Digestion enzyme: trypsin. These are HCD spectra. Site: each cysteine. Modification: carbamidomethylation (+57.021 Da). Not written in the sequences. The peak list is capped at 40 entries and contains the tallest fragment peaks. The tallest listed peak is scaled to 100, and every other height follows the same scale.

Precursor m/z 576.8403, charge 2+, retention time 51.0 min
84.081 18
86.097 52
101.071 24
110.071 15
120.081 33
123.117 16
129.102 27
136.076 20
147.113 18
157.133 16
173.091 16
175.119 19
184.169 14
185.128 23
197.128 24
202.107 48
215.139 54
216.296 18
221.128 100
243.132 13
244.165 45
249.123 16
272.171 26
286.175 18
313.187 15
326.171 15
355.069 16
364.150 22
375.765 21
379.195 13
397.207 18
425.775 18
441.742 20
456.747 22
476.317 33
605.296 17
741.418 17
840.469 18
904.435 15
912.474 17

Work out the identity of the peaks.
175.119 [y_1 +R], 272.171 [y_2 +P], 741.418 [y_6], 185.128 [b_2 +LA], 313.187 [b_3 +Q], 157.133 [a_2], 86.097 [imm. L/I], 101.071 [imm. Q]

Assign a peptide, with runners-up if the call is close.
{"LAQVQVLEPR": "99%"}

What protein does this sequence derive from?
Peroxisomal ATPase PEX6 (Pex6, Q99LC9), residues 239 to 248.

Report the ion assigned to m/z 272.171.
That peak, m/z 272.171, is y_2: the last 2 residues (PR), charge 1+.

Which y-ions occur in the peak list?
y1, y2 and y6.

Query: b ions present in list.
b2 and b3.